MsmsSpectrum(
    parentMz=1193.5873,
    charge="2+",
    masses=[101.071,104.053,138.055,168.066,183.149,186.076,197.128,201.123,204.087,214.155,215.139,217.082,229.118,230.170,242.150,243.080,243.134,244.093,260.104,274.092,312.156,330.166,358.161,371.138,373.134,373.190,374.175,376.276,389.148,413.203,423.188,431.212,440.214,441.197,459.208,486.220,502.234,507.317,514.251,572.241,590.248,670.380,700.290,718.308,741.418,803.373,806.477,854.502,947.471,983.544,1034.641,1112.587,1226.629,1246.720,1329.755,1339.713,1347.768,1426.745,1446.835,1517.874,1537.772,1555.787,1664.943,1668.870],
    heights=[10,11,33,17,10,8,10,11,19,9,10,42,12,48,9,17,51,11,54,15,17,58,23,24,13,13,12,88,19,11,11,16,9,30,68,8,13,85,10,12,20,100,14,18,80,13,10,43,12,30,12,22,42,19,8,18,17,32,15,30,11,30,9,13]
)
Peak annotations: y1 +K(+229.16) 376.276 | y2 +M 507.317 | y3 +Y 670.380 | y4 +A 741.418 | y5 +L 854.502 | y6 +E 983.544 | y7 +E 1112.587 | y8 +N 1226.629 | y9 +L 1339.713 | y10 +S 1426.745 | y11 +E 1555.787 | y12 +I 1668.870 | b2 +TD 217.082 | b3 +L 330.166 | b4 +E 459.208 | b5 +M 590.248 | b6 +Q 718.308 | y11-H2O 1537.772 | b3-H2O 312.156 | b4-H2O 441.197 | b5-H2O 572.241 | b6-H2O 700.290 | a4 431.212 | internal SL 201.123 | internal QI-CO 214.155 | internal LE-CO 215.139 | internal DL 229.118 | internal QI 242.150 | internal LE 243.134 | internal NE 244.093 | internal DLE 358.161 | internal EMQ-H2O 371.138 | internal NEE 373.134 | internal MQI 373.190 | internal LEM 374.175 | internal EMQ 389.148 | internal LNEE 486.220 | internal LEMQ 502.234 | Q immonium 101.071 | M immonium 104.053 | intact tag 230.170
Ranking:
1) TDLEMQIESLNEELAYMK(+229.16) (prob. 99%)
Formula: C100[13C]4H169N22[15N]O36S2
Mass error: -1.9 ppm
Cleavages seen: 16 of 17
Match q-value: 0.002
Neutral mass: 2385.160 Da
Order not shown by the fragments: T1-D2

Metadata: Sample species: Homo sapiens. Proteins were subjected to digestion with trypsin. Instrument of acquisition: Q Exactive HF-X. Fragment peaks have been charge-reduced to 1+ wherever their charge could be determined.